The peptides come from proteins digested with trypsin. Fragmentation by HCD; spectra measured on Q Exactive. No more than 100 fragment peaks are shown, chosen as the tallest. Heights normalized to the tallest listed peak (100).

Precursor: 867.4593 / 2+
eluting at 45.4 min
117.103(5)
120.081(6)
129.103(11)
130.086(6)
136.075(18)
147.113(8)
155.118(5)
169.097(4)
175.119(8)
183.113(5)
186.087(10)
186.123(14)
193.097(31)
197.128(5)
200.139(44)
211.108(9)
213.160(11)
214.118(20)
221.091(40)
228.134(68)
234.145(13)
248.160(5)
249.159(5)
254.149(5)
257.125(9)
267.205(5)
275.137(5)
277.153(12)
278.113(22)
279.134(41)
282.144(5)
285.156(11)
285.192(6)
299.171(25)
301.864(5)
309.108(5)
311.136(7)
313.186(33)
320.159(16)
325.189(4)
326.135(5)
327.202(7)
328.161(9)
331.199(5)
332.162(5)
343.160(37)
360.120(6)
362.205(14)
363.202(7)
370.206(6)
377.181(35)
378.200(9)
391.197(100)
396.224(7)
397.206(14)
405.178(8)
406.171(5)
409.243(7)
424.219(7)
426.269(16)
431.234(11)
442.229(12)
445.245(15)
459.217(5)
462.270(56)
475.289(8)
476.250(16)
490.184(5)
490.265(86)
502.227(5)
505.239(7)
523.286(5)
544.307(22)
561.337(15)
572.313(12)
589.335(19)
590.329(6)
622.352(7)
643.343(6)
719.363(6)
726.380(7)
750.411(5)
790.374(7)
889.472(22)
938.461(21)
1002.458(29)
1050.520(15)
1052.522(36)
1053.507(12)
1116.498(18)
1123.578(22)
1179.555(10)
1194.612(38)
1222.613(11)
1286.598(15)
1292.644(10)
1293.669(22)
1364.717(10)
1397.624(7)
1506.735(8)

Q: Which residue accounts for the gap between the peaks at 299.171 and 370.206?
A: A difference of 71.035 is observed; it matches alanine (A), residue mass 71.037.

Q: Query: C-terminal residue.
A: Arginine (R)

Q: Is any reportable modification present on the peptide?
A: None.

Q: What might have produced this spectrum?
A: LNAAAVAAYGLNSETIR [highly likely]

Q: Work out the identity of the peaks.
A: 228.134 [b2], 200.139 [a2], 1194.612 [y11], 1052.522 [y9], 313.186 [internal-AAAV], 299.171 [b3], 1293.669 [y12], 1123.578 [y10], 889.472 [y8], 214.118 [internal-AAA], 136.075 [imm Y], 445.245 [y8(2+)], 285.156 [internal-GLN], 1364.717 [y13], 257.125 [internal-NAA], 328.161 [internal-NAAA], 211.108 [b2-NH3], 175.119 [y1], 424.219 [b5-NH3], 370.206 [b4], 719.363 [y6], 282.144 [b3-NH3], 523.286 [b6-NH3]